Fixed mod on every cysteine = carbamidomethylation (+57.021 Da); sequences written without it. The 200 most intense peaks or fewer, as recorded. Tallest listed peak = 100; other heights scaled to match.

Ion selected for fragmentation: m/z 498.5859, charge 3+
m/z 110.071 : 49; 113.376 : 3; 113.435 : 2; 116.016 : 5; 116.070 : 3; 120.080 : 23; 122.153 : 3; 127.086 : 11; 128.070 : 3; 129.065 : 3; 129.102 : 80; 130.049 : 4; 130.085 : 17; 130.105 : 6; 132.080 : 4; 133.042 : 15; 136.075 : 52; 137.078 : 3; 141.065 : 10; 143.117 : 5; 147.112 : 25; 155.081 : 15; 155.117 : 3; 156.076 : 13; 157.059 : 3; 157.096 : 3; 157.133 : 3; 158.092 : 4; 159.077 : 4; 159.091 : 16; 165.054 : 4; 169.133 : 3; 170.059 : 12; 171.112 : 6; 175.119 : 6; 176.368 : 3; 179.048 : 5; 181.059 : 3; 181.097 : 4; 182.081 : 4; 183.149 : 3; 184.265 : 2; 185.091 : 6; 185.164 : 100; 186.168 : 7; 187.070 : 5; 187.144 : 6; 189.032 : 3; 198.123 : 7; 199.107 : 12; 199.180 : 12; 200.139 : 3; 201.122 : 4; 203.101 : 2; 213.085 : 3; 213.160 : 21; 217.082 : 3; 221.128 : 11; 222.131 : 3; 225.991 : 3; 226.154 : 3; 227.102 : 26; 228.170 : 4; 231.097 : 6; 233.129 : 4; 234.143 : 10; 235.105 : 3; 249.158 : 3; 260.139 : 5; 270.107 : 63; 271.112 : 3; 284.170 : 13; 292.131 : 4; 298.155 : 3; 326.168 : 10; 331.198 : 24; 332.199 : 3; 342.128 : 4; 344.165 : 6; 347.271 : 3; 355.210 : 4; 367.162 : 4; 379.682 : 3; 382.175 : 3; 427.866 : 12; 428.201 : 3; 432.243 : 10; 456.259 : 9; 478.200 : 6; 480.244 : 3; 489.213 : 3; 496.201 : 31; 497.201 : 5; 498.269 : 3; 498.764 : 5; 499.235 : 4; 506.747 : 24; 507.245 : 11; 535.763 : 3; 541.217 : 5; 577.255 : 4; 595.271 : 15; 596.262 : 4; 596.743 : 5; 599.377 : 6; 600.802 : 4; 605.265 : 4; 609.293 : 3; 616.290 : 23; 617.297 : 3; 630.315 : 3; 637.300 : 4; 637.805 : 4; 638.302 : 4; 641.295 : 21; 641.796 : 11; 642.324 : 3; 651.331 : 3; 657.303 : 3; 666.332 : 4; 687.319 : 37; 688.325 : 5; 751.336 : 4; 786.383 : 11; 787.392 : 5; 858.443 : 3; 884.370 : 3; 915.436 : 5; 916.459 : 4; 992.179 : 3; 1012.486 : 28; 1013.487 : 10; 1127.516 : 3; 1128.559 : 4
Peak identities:
- a2, 185.164
- y1-H2O, 129.102
- internal PGD, 270.107
- H immonium, 110.071
- y6, 687.319
- internal PGDPE, 496.201
- y9, 1012.486
- y1, 147.112
- y9++, 506.747
- y5, 616.290
- y12++, 641.295
- b2, 213.160
- y1-NH3, 130.085
- C(cam) immonium, 133.042
- internal PGDPEV, 595.271
- y2, 284.170
- y12+++, 427.866
- y9++ isotope, 507.245
- y7, 786.383
- y12++ isotope, 641.796
- y9 isotope, 1013.487
- internal PEV, 326.168
- y4, 456.259
- a2 isotope, 186.168
- y1-H2O isotope, 130.105
- y6++, 344.165
- internal PGDPE isotope, 497.201
- y8, 915.436
- y6 isotope, 688.325
- y7 isotope, 787.392
- internal PGDP, 367.162
- internal DPE, 342.128
- y3, 355.210
- y10, 1127.516
- y12+++ isotope, 428.201
- internal PGD isotope, 271.112
- y5 isotope, 617.297
Rank 1: LVPGDPEVACTAHK
P(correct): 0.99
Modified residues: only the fixed ones | Formula: C64H104N18O21S | Calculated monoisotopic mass: 1492.7344 Da | Precursor mass error: +1.0 ppm | From protein: Mucosal addressin cell adhesion molecule 1 (MADCAM1, Q13477) | Species: Homo sapiens | Precursor neutral mass: 1492.736 Da

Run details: The sample is from Homo sapiens. The sample: material: urine; clinical group: healthy; extract: protein fraction (ultrafiltration retentate, digested); fraction: fraction 6; method: LC-MS/MS, Q Exactive. Spectra were acquired by HCD fragmentation.